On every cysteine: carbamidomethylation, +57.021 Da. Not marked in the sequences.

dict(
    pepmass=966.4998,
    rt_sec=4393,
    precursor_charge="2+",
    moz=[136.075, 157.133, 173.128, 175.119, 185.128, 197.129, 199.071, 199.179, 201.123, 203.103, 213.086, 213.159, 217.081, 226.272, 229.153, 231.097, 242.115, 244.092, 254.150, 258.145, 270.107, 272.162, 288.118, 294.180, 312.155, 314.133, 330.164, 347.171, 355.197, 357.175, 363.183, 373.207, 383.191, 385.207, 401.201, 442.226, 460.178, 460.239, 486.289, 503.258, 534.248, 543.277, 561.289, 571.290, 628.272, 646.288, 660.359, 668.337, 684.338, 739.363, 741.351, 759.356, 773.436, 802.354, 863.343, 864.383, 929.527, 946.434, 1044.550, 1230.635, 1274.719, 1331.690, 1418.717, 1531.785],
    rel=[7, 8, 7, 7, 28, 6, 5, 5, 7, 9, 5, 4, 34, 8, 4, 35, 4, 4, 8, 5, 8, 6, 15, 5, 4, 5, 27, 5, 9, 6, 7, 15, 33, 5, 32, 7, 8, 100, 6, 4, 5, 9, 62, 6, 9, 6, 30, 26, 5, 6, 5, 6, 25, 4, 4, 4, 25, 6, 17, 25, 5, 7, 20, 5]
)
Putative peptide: LASEISTWDGVIVTPSEK [0.99]
Modified residues: none | Formula: C86H138N20O30 | Monoisotopic mass: 1930.9888 Da | Precursor error: -1.9 ppm | Backbone bonds with an ion: 13 of 17 | Taxon: Homo sapiens | Stretches of unproven order: L1-A2, G10-V11, S16-K18
Annotation: 157.133 is a2+; 173.128 is int. IS-CO; 185.128 is b2+; 199.071 is int. SE-H2O; 201.123 is int. IS; 213.159 is int. VI; 217.081 is int. SE; 254.150 is b3-H2O+; 258.145 is y2-H2O+; 270.107 is int. ASE-H2O; 272.162 is b3+; 288.118 is int. ASE; 312.155 is int. SEI-H2O; 314.133 is int. PSE; 330.164 is int. SEI; 363.183 is y3+; 373.207 is a4+; 383.191 is b4-H2O+; 385.207 is int. DGVI; 401.201 is b4+; 442.226 is y4-H2O+; 460.178 is int. TWDG; 460.239 is y4+; 543.277 is y5-H2O+; 561.289 is y5+; 660.359 is y6+; 773.436 is y7+; 929.527 is y9+; 1044.550 is y10+; 1230.635 is y11+; 1331.690 is y12+; 1418.717 is y13+; 1531.785 is y14+

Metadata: Sample source (organism): Homo sapiens. Recorded for this sample: clinical group: rheumatoid arthritis; material: CD14+ monocytes; treatment: tocilizumab; time: 4 months; method: LC-MS/MS Q Exactive. Fragmented using HCD.